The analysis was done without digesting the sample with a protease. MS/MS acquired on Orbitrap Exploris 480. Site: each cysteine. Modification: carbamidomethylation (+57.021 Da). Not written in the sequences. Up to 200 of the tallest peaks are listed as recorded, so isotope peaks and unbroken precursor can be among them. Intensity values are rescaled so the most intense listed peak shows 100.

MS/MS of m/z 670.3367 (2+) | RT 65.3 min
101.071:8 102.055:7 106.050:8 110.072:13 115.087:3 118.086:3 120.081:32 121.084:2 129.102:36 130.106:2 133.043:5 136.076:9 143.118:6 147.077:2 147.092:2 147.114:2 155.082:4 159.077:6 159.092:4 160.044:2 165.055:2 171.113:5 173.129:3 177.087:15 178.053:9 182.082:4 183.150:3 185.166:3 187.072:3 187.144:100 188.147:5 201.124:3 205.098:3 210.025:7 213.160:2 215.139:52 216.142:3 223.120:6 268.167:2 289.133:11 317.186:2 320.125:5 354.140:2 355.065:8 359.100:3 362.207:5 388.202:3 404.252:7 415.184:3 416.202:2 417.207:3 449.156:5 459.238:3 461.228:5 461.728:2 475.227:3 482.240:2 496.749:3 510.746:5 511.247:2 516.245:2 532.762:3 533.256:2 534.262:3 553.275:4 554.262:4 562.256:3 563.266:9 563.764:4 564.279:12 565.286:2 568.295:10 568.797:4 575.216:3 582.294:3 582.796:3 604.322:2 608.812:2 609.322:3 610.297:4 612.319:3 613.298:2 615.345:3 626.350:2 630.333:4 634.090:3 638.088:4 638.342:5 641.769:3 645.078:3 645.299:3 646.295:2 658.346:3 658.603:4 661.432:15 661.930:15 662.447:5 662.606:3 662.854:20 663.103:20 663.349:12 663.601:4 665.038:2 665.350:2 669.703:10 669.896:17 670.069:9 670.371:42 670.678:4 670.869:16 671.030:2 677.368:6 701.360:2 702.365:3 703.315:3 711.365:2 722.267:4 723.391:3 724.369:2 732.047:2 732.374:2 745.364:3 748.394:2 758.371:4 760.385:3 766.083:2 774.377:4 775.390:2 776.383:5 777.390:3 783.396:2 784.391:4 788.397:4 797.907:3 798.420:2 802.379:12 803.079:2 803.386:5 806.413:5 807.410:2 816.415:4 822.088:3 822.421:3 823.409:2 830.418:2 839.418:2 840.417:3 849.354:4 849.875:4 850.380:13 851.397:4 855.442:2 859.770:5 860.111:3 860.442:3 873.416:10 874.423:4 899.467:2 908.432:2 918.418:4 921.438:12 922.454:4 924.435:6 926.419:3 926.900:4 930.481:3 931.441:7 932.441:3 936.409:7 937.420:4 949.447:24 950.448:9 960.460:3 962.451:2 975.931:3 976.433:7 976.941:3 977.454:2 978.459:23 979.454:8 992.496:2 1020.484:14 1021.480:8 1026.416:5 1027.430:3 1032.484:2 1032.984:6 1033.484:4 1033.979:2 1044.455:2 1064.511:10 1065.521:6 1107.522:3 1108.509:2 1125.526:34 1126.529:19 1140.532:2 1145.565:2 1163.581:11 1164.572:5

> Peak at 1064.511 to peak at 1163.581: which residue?
The gap is 99.070, which matches valine (V), residue mass 99.068.

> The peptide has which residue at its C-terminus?
S, serine.

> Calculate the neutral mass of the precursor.
Multiplying (m/z − 1.00728) by 2 gives a neutral mass of 1338.659 Da.

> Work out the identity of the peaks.
106.05 (y1 +S) | 177.09 (y2 +A) | 404.25 (y4 +KV) | 564.28 (y5 +C) | 677.37 (y6 +L) | 806.41 (y7 +E) | 921.44 (y8 +D) | 461.23 (y8 2+) | 978.46 (y9 +G) | 1125.53 (y10 +F) | 563.27 (y10 2+) | 215.14 (b2 +TL) | 362.21 (b3 +F) | 534.26 (b5 +GD) | 776.38 (b7 +EL) | 936.41 (b8 +C) | 1064.51 (b9 +K) | 532.76 (b9 2+) | 1163.58 (b10 +V) | 582.29 (b10 2+) | 159.08 (y2-H2O) | 788.40 (y7-H2O) | 1107.52 (y10-H2O) | 1108.51 (y10-NH3) | 554.26 (y10-H2O 2+) | 516.25 (b5-H2O) | 758.37 (b7-H2O) | 1145.57 (b10-H2O) | 608.81 (b11-H2O 2+) | 187.14 (a2) | 748.39 (a7) | 143.12 (internal VA-CO) | 171.11 (internal VA) | 205.10 (internal FG) | 289.13 (internal CK) | 320.13 (internal FGD) | 388.20 (internal CKV) | 415.18 (internal GDEL) | 459.24 (internal CKVA) | 102.06 (E immonium) | 120.08 (F immonium) | 133.04 (C(cam) immonium) | 121.08 (F immonium isotope) | 188.15 (a2 isotope) | 216.14 (b2 isotope) | 461.73 (y8 2+ isotope) | 563.76 (y10 2+ isotope) | 565.29 (y5 isotope) | 582.80 (b10 2+ isotope) | 777.39 (b7 isotope) | 807.41 (y7 isotope) | 937.42 (b8 isotope) | 979.45 (y9 isotope) | 1065.52 (b9 isotope) | 1126.53 (y10 isotope)

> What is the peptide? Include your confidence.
{"TLFGDELCKVAS": "99%"}

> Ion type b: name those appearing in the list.
b2, b3, b5, b7, b8, b9 and b10.